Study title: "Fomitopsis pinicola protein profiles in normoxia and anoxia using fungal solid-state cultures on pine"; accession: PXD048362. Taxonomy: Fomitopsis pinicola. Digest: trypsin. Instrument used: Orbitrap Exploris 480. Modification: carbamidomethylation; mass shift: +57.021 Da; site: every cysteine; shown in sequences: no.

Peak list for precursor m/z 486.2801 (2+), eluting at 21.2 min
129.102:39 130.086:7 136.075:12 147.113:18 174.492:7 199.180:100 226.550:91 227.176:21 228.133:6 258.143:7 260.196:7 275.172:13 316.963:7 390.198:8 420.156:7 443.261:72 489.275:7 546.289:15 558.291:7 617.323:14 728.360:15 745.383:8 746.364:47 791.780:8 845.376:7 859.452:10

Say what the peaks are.
199.180: a2+ | 129.102: y1-H2O+ | 227.176: b2+ | 147.113: y1+ | 728.360: y7-NH3+ | 546.289: y5+ | 617.323: y6+ | 275.172: y2+ | 745.383: y7+ | 390.198: y3+ | 130.086: y1-NH3+ | 258.143: y2-NH3+ | 228.133: AGV internal

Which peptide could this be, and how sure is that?
1. LLQAGVDQK	firm
Probably mixed in: LLSTDPGAAK, 2+, precursor 486.77. Ions: 443.261: y5+ | 558.291: y6+ | 746.364: y8+ | 859.452: y9+